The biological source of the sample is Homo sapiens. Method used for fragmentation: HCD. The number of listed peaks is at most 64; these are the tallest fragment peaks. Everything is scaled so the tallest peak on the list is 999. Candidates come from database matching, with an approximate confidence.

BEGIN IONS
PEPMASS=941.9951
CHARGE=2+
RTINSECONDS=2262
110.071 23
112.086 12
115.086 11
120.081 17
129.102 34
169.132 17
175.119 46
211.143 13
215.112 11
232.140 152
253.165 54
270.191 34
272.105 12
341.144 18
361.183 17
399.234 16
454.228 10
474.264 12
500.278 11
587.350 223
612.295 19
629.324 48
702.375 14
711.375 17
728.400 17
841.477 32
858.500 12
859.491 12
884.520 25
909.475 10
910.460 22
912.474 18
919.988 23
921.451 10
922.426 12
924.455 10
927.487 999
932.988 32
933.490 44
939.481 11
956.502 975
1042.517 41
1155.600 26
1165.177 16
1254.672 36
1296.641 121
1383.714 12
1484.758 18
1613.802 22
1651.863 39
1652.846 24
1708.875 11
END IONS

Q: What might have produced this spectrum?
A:
  IRETEVIDPQDLLEGR	confident

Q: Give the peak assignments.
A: [(175.119, "y1"), (232.140, "y2"), (361.183, "y3"), (474.264, "y4"), (587.350, "y5"), (702.375, "y6"), (927.487, "y8"), (1042.517, "y9"), (1155.600, "y10"), (1254.672, "y11"), (1383.714, "y12"), (1484.758, "y13"), (1613.802, "y14"), (270.191, "b2"), (399.234, "b3"), (500.278, "b4"), (629.324, "b5"), (728.400, "b6"), (841.477, "b7"), (956.502, "b8"), (1296.641, "b11"), (1651.863, "b14"), (1708.875, "b15"), (215.112, "y2-NH3"), (909.475, "y8-H2O"), (910.460, "y8-NH3"), (253.165, "b2-NH3"), (612.295, "b5-NH3"), (939.481, "b8-NH3"), (932.988, "prec-H2O++"), (933.490, "prec-NH3++"), (341.144, "int. DPQ"), (454.228, "int. IDPQ"), (112.086, "Imm-R-NH3")]

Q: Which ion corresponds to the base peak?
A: At m/z 927.487 the ion is y8, which denotes the last 8 residues (PQDLLEGR), charge 1+.

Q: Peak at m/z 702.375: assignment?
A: Identity of m/z 702.375: y6 - the last 6 residues (DLLEGR), charge 1+.

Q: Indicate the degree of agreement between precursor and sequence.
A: The deviation from the calculated m/z of 941.9971 is -2.1 ppm.